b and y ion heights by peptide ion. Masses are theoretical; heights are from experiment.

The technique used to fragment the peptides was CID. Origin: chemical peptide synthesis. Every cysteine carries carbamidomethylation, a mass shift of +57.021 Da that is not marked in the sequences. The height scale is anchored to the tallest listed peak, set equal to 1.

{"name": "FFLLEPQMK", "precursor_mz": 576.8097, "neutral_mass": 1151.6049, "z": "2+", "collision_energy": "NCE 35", "peakList": [[858.475, 1.00, "y7"], [745.391, 0.70, "y6"], [632.307, 0.60, "y5"], [503.265, 0.52, "y4"], [295.144, 0.50, "b2"], [408.228, 0.37, "b3"], [650.355, 0.23, "b5"], [521.312, 0.18, "b4"], [429.741, 0.09, "y7(2+)"], [1006.507, 0.06, "b8"], [875.466, 0.03, "b7"], [747.408, 0.02, "b6"], [1005.544, 0.02, "y8"], [278.153, 0.01, "y2"], [406.212, 0.01, "y3"]]}

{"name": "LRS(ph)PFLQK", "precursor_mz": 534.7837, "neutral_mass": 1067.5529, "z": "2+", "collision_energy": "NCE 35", "peakList": [[632.377, 1.00, "y5"], [437.191, 0.54, "b3"], [922.455, 0.39, "b7"], [794.396, 0.34, "b6"], [388.255, 0.20, "y3"], [681.312, 0.19, "b5"], [270.192, 0.14, "b2"], [275.171, 0.11, "y2"], [478.242, 0.11, "y7(2+)"], [799.375, 0.08, "y6"], [341.160, 0.05, "b5(2+)"], [461.731, 0.03, "b7(2+)"], [397.702, 0.02, "b6(2+)"]]}

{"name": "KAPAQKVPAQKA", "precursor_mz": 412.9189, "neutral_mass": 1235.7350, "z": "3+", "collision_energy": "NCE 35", "peakList": [[514.298, 1.00, "y5"], [362.229, 0.82, "b7(2+)"], [519.309, 0.38, "y10(2+)"], [554.827, 0.38, "y11(2+)"], [257.653, 0.33, "y5(2+)"], [307.187, 0.21, "y6(2+)"], [510.303, 0.16, "b10(2+)"], [624.383, 0.14, "b6"], [496.288, 0.09, "b5"], [346.208, 0.08, "y3"], [574.351, 0.08, "b11(2+)"], [613.367, 0.08, "y6"], [200.139, 0.05, "b2"], [297.192, 0.04, "b3"], [723.451, 0.04, "b7"], [218.150, 0.03, "y2"], [368.229, 0.03, "b4"], [371.235, 0.03, "y7(2+)"], [446.274, 0.03, "b9(2+)"], [248.648, 0.02, "b5(2+)"], [312.695, 0.02, "b6(2+)"], [417.246, 0.02, "y4"], [435.264, 0.02, "y8(2+)"], [470.782, 0.02, "y9(2+)"]]}

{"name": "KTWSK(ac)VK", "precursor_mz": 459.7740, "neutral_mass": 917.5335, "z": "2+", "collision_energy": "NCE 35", "peakList": [[790.446, 1.00, "y6"], [689.398, 0.50, "y5"], [772.435, 0.25, "b6"], [503.319, 0.11, "y4"], [416.287, 0.05, "y3"], [147.113, 0.04, "y1"], [230.150, 0.04, "b2"], [345.203, 0.03, "y5(2+)"], [673.367, 0.03, "b5"], [246.181, 0.02, "y2"], [337.187, 0.02, "b5(2+)"], [386.721, 0.02, "b6(2+)"], [395.727, 0.02, "y6(2+)"]]}

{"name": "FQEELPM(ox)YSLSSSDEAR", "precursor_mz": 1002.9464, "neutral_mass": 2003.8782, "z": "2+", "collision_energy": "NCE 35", "peakList": [[1358.589, 1.00, "y12"], [751.322, 0.18, "y7"], [951.438, 0.15, "y9"], [647.304, 0.14, "b5"], [1471.673, 0.10, "y13"], [664.290, 0.08, "y6"], [679.798, 0.07, "y12(2+)"], [864.406, 0.07, "y8"], [1114.501, 0.07, "y10"], [865.383, 0.06, "y15(2+)"], [1254.571, 0.06, "b10"], [534.219, 0.05, "b4"], [1054.455, 0.05, "b8"], [1341.603, 0.05, "b11"], [405.177, 0.03, "b3"], [577.258, 0.03, "y5"], [736.340, 0.03, "y13(2+)"], [1141.487, 0.03, "b9"], [1600.716, 0.03, "y14"], [1729.759, 0.03, "y15"], [490.226, 0.02, "y4"], [891.392, 0.02, "b7"], [1261.536, 0.02, "y11"], [375.199, 0.01, "y3"], [1428.635, 0.01, "b12"]]}

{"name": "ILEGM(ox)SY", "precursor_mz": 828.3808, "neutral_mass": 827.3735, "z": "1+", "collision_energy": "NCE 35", "peakList": [[602.213, 1.00, "y5"], [560.275, 0.85, "b5"], [647.307, 0.67, "b6"], [473.170, 0.33, "y4"], [416.149, 0.25, "y3"], [715.297, 0.25, "y6"], [356.218, 0.08, "b3"], [269.113, 0.06, "y2"], [413.239, 0.06, "b4"]]}

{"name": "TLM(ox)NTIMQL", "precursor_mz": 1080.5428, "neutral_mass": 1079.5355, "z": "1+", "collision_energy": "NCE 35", "peakList": [[949.448, 1.00, "b8"], [690.349, 0.37, "b6"], [821.390, 0.35, "b7"], [866.411, 0.34, "y7"], [577.265, 0.10, "b5"], [719.376, 0.07, "y6"], [391.201, 0.02, "y3"], [476.217, 0.02, "b4"], [979.495, 0.01, "y8"]]}

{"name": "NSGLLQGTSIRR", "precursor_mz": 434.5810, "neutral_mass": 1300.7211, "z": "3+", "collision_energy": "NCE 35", "peakList": [[550.830, 1.00, "y10(2+)"], [465.778, 0.48, "y8(2+)"], [409.236, 0.16, "y7(2+)"], [594.346, 0.16, "y11(2+)"], [202.082, 0.11, "b2"], [372.188, 0.07, "b4"], [522.320, 0.07, "y9(2+)"], [259.104, 0.04, "b3"], [345.206, 0.04, "y6(2+)"]]}

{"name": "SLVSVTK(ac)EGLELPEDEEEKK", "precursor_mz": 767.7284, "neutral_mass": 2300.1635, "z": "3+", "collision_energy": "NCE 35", "peakList": [[1001.497, 1.00, "y17(2+)"], [1051.031, 0.54, "y18(2+)"], [908.447, 0.48, "y15(2+)"], [957.981, 0.17, "y16(2+)"], [857.923, 0.14, "y14(2+)"], [708.349, 0.07, "y12(2+)"], [1003.458, 0.06, "y8"], [300.192, 0.04, "b3"], [502.233, 0.04, "y8(2+)"], [558.775, 0.03, "y9(2+)"], [387.224, 0.02, "b4"], [486.292, 0.02, "b5"], [623.296, 0.02, "y10(2+)"], [662.336, 0.02, "y5"], [679.838, 0.02, "y11(2+)"], [757.445, 0.02, "b7"], [587.340, 0.01, "b6"], [886.488, 0.01, "b8"], [943.509, 0.01, "b9"], [949.467, 0.01, "b17(2+)"]]}